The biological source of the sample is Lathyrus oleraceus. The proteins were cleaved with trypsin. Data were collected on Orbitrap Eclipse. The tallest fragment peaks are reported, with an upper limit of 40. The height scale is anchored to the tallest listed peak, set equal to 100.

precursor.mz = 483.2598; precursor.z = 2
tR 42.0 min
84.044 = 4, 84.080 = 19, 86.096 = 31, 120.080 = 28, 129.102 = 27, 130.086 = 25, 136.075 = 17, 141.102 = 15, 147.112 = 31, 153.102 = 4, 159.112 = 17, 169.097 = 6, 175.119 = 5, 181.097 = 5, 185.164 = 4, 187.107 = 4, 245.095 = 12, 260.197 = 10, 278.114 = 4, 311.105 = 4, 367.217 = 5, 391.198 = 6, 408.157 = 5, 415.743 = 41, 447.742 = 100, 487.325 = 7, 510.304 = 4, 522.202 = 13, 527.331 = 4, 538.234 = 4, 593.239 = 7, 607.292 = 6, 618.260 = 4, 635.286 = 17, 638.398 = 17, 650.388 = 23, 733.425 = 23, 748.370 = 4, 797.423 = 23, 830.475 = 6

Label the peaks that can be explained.
147.112: y1 +K, 260.197: y2 +L, 487.325: y4 +NL, 650.388: y5 +Y, 797.423: y6 +M[Oxidation], 447.742: y7++ +P, 169.097: b2 +AP, 593.239: b5 +M[Oxidation]YN, 129.102: y1-H2O, 130.086: y1-NH3, 733.425: y6-CH4SO, 830.475: y7-CH4SO, 415.743: y7-CH4SO++, 141.102: a2, 245.095: int. PM[Oxidation], 278.114: int. YN, 311.105: int. M[Oxidation]Y, 391.198: int. YNL, 408.157: int. PM[Oxidation]Y, 522.202: int. PM[Oxidation]YN, 538.234: int. M[Oxidation]YNL, 635.286: int. PM[Oxidation]YNL, 748.370: int. PM[Oxidation]YNLL, 84.080: imm K-NH3, 86.096: imm L/I, 136.075: imm Y

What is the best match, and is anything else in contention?
#1 APM[Oxidation]YNLLK (0.99)

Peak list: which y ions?
y1, y2, y4, y5, y6 and y7.

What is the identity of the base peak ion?
Assignment for m/z 447.742: y7++, i.e. the last 7 residues (PMYNLLK), charge 2+.

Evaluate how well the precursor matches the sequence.
From the calculated m/z, 483.2599, an error of -0.1 ppm follows.

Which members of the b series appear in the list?
b2 and b5.